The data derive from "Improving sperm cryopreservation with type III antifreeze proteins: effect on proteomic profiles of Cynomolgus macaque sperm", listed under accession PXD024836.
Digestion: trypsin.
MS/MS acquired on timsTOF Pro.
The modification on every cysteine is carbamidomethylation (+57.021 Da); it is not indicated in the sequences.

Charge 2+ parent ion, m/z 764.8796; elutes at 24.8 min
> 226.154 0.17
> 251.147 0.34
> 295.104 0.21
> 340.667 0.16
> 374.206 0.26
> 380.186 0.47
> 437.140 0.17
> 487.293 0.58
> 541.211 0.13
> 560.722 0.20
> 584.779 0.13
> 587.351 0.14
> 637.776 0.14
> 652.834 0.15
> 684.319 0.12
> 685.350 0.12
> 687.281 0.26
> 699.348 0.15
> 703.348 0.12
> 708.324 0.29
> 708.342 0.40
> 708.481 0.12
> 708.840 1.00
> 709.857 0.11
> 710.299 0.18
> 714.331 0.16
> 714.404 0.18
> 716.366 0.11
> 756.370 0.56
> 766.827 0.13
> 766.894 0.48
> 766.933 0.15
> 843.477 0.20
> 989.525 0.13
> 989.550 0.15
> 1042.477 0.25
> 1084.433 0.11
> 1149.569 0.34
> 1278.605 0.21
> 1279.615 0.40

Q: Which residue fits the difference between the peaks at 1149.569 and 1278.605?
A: The interval measures 129.036 and matches glutamate (E), residue mass 129.043.

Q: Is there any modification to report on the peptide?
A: Modifications to report: none.

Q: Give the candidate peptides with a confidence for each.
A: IHECFQQVLQAR
Est. probability: 99%

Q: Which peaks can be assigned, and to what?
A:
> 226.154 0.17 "unassigned"
> 251.147 0.34 "b2"
> 295.104 0.21 "unassigned"
> 340.667 0.16 "unassigned"
> 374.206 0.26 "y3"
> 380.186 0.47 "b3"
> 437.140 0.17 "internal ECF"
> 487.293 0.58 "y4"
> 541.211 0.13 "unassigned"
> 560.722 0.20 "unassigned"
> 584.779 0.13 "unassigned"
> 587.351 0.14 "unassigned"
> 637.776 0.14 "unassigned"
> 652.834 0.15 "unassigned"
> 684.319 0.12 "unassigned"
> 685.350 0.12 "unassigned"
> 687.281 0.26 "b5"
> 699.348 0.15 "unassigned"
> 703.348 0.12 "unassigned"
> 708.324 0.29 "unassigned"
> 708.342 0.40 "y11(2+)"
> 708.481 0.12 "unassigned"
> 708.840 1.00 "unassigned"
> 709.857 0.11 "unassigned"
> 710.299 0.18 "unassigned"
> 714.331 0.16 "unassigned"
> 714.404 0.18 "y6"
> 716.366 0.11 "unassigned"
> 756.370 0.56 "precursor-NH3(2+)"
> 766.827 0.13 "unassigned"
> 766.894 0.48 "unassigned"
> 766.933 0.15 "unassigned"
> 843.477 0.20 "unassigned"
> 989.525 0.13 "unassigned"
> 989.550 0.15 "y8"
> 1042.477 0.25 "b8"
> 1084.433 0.11 "unassigned"
> 1149.569 0.34 "y9"
> 1278.605 0.21 "y10"
> 1279.615 0.40 "unassigned"

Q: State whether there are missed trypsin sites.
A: There are none.

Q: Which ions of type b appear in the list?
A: b2, b3, b5 and b8.

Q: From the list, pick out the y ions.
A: y3, y4, y6, y8, y9, y10 and y11.